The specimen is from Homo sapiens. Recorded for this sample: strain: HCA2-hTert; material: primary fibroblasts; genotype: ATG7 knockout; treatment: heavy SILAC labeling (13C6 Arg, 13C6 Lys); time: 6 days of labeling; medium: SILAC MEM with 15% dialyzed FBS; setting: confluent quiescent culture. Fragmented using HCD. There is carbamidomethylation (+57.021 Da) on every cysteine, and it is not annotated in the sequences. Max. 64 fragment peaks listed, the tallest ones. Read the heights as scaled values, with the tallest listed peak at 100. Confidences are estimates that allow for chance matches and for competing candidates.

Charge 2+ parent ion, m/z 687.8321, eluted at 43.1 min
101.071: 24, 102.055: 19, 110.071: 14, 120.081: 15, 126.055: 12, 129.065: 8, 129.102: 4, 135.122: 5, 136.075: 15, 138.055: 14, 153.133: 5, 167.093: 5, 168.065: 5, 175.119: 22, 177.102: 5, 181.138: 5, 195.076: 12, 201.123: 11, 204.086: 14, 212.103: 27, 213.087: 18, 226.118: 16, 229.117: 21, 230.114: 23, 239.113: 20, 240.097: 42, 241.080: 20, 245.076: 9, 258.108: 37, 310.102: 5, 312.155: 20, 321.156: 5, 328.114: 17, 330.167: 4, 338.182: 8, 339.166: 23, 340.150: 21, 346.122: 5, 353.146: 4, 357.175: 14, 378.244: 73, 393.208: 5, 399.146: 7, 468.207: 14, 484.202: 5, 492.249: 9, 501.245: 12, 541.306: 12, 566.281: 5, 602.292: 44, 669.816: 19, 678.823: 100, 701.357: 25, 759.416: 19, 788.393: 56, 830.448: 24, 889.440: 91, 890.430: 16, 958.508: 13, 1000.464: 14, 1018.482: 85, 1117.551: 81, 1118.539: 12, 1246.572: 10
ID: QEVETSVTYYR - firm, 99%
Mods: none; Theoretical neutral mass: 1373.6463 Da; Intensity explained: 64%
Identified fragments:
101.071  a1
102.055  imm E
136.075  imm Y
175.119  y1
201.123  int. VT
229.117  int. EV
230.114  a2
240.097  b2-H2O
241.080  b2-NH3
258.108  b2
312.155  int. VET-H2O
321.156  y2-NH3
330.167  int. VET
338.182  y2
339.166  b3-H2O
340.150  b3-NH3
357.175  b3
468.207  b4-H2O
501.245  y3
602.292  y4
678.823  precursor-H2O(2+)
701.357  y5
788.393  y6
889.440  y7
1000.464  y8-H2O
1018.482  y8
1117.551  y9